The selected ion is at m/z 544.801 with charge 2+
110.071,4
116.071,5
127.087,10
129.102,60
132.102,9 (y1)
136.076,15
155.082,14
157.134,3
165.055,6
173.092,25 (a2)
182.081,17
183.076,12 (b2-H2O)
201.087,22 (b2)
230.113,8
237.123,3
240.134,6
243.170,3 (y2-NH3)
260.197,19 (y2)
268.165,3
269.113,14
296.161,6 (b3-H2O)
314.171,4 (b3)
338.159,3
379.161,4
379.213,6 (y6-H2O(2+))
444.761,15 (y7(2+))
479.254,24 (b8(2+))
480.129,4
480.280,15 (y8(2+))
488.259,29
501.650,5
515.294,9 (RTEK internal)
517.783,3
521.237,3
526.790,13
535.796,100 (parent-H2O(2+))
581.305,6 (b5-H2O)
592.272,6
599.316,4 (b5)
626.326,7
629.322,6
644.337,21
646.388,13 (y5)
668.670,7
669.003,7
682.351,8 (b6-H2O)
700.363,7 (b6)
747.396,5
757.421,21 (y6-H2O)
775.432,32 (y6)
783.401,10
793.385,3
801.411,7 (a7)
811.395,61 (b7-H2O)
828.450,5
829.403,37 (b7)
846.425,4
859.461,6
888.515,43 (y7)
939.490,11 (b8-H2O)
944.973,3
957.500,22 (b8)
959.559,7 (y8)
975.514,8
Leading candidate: EALERTEKL
Match confidence: 0.99
Modifications: none
Theoretical neutral mass: 1087.5873 Da
Explained intensity: 63%
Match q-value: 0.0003
Source protein: Alpha-actinin-1 (ACTN1, P12814)
Position in protein: 495-503

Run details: Organism: Homo sapiens. Digestion: none; peptides measured without protease treatment. Data were collected with HCD fragmentation on Orbitrap Fusion Lumos.